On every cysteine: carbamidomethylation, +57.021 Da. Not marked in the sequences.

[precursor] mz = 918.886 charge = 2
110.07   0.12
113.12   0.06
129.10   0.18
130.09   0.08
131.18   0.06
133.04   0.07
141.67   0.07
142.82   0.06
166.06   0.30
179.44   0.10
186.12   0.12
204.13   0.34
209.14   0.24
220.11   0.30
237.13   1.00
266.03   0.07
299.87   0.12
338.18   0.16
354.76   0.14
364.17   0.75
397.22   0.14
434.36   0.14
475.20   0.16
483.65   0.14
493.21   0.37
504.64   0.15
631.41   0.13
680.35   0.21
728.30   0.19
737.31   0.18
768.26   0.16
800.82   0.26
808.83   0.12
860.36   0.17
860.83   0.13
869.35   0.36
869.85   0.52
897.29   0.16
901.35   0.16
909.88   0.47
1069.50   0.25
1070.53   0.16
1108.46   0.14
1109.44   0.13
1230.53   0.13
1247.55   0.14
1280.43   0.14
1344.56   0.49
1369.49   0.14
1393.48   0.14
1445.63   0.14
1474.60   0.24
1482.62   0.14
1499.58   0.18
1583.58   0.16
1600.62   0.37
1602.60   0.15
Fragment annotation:
110.07	imm. H
129.10	y1-H2O
130.09	y1-NH3
133.04	imm. C(cam)
186.12	y2-H2O
204.13	y2
209.14	a2
237.13	b2
338.18	b3
364.17	y3
475.20	y4-H2O
493.21	y4
680.35	b6
728.30	b12-H2O^2
737.31	b12^2
768.26	y6
800.82	y13^2
860.36	y14-H2O^2
860.83	y14-NH3^2
869.35	y14^2
869.85	y14^2 13C
897.29	y7
909.88	p-H2O^2
1069.50	b9
1344.56	b11
1499.58	y12
1583.58	y13-NH3
1600.62	y13
Candidate sequences: {"VHTGERPYECDECGK": "confident, 99%"}
Modifications: only the fixed ones
Formula: C74H113N23O28S2
Calculated monoisotopic mass: 1835.7567 Da
Bonds covered: 9 of 14

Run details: Experimental condition: run type: standard. Dissociation method: HCD. These are synthetic peptides, not a digest.